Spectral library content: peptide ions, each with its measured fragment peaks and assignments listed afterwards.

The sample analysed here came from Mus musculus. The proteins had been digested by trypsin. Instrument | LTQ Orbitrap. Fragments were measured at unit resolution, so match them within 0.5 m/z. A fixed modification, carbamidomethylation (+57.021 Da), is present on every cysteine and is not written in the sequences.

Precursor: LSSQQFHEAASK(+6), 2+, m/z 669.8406
240.2	4	y2
311.3	4	?
382.2	7	y4
508.5	3	?
511.3	11	y5
517.2	13	y9-H2O++
517.9	13	?
525.5	5	?
526.4	7	?
543.5	4	?
552.3	8	?
553.2	10	?
560.9	22	y10-H2O++
562.0	5	?
568.5	5	?
569.7	50	y10++
570.4	5	?
587.1	5	?
588.1	9	?
589.0	6	?
594.0	3	?
595.4	4	?
596.9	27	?
597.6	35	?
598.4	3	?
604.2	4	?
609.0	4	?
613.3	27	y11++
615.2	10	?
616.0	4	?
618.4	10	?
624.1	55	?
625.1	19	?
629.7	4	?
632.8	75	?
633.6	79	?
634.5	11	?
638.9	4	?
639.9	7	?
642.9	7	?
643.9	3	?
646.5	6	?
647.4	4	?
648.2	20	y6
651.4	90	?
652.4	30	?
655.0	3	?
657.1	9	?
658.1	3	?
660.1	55	?
661.0	100	precursor-H2O++
795.3	18	y7
828.3	9	b7
906.4	7	y8-NH3
923.3	14	y8
924.4	4	y8 isotope
957.3	11	b8
1028.4	8	b9
1029.1	3	?
1034.4	4	y9-NH3
1099.4	15	b10
1100.5	6	b10 isotope
1138.5	6	y10
1186.5	6	b11
Reliability: almost certain, 99%